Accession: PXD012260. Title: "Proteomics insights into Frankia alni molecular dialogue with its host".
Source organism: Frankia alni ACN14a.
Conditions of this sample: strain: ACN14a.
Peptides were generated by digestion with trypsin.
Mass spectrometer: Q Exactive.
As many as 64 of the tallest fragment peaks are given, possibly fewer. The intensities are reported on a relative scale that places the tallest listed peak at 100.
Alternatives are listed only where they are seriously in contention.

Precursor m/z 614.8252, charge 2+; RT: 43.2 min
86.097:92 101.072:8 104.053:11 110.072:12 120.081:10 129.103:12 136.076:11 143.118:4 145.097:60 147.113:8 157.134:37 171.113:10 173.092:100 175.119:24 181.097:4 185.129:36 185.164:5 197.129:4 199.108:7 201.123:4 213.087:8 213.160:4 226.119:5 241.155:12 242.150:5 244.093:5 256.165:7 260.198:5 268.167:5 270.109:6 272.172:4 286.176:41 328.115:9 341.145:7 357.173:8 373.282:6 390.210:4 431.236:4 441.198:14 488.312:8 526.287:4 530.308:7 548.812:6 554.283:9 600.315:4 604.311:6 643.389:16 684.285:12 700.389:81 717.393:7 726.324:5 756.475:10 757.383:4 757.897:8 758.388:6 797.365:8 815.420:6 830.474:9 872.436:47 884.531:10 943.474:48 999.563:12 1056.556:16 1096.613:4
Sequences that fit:
  TALAGDPDDLIK (prob. 99%)
PTMs: none; Molecular formula: C53H89N13O20; Calculated mass: 1227.6347 Da; Mass error: +0.9 ppm; Explained intensity: 70%; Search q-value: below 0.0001; Source protein: NADH-quinone oxidoreductase subunit F (nuoF, Q0RRW3); Protein positions: 33-44; Measured neutral mass: 1227.636 Da; Order not fixed by the main ion series: T1-A2, P7-D8
Marked peaks: 86.097 imm L/I | 129.103 y1-H2O | 145.097 a2 | 147.113 y1 | 157.134 internal AL-CO | 173.092 b2 | 185.129 internal AL | 213.087 internal DP | 242.150 internal LAG | 244.093 internal AGD | 256.165 internal ALA | 260.198 y2 | 268.167 b3-H2O | 270.109 internal GDP | 286.176 b3 | 328.115 internal DPD | 341.145 internal AGDP | 373.282 y3 | 441.198 internal PDDL | 488.312 y4 | 554.283 internal PDDLI | 700.389 y6 | 815.420 y7 | 872.436 y8 | 943.474 y9 | 1056.556 y10